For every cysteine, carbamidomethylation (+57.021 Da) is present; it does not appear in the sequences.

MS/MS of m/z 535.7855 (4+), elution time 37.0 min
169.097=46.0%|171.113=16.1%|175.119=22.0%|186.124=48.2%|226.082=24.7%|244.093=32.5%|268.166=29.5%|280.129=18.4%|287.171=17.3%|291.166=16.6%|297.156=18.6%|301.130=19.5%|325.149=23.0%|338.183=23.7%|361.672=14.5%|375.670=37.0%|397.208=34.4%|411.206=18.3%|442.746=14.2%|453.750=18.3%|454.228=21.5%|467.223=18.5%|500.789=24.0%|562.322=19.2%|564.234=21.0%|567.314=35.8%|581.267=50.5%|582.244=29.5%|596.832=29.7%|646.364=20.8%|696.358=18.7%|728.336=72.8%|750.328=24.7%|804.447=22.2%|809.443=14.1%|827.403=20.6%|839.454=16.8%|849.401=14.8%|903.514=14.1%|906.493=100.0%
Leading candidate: YHGHSPAVVTGKPLELYGSK
Probability correct: 99%
Modified residues: none; Elemental formula: C98H150N26O28; Monoisotopic mass: 2139.1113 Da; Precursor mass error: +0.7 ppm; Share of listed intensity explained: 43%; Bond coverage: 11 of 19; Residues the ladder does not order: Y1-H2, G3-S5, P6-A7, T10-K12, G18-K20
Marked peaks:
169.097=46.0% none|171.113=16.1% none|175.119=22.0% none|186.124=48.2% none|226.082=24.7% none|244.093=32.5% none|268.166=29.5% internal PAV|280.129=18.4% none|287.171=17.3% internal TGK|291.166=16.6% y3|297.156=18.6% none|301.130=19.5% b2|325.149=23.0% none|338.183=23.7% none|361.672=14.5% none|375.670=37.0% b7 2+|397.208=34.4% none|411.206=18.3% none|442.746=14.2% none|453.750=18.3% y8 2+|454.228=21.5% y4|467.223=18.5% none|500.789=24.0% none|562.322=19.2% none|564.234=21.0% b5-H2O|567.314=35.8% y5|581.267=50.5% none|582.244=29.5% b5|596.832=29.7% y11 2+|646.364=20.8% y12 2+|696.358=18.7% y6|728.336=72.8% none|750.328=24.7% b7|804.447=22.2% none|809.443=14.1% y7|827.403=20.6% none|839.454=16.8% none|849.401=14.8% b8|903.514=14.1% none|906.493=100.0% y8

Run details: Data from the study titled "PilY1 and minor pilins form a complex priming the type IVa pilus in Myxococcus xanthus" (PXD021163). Taxon: Myxococcus xanthus DK 1622. Proteolysis: trypsin. Acquired on Q Exactive.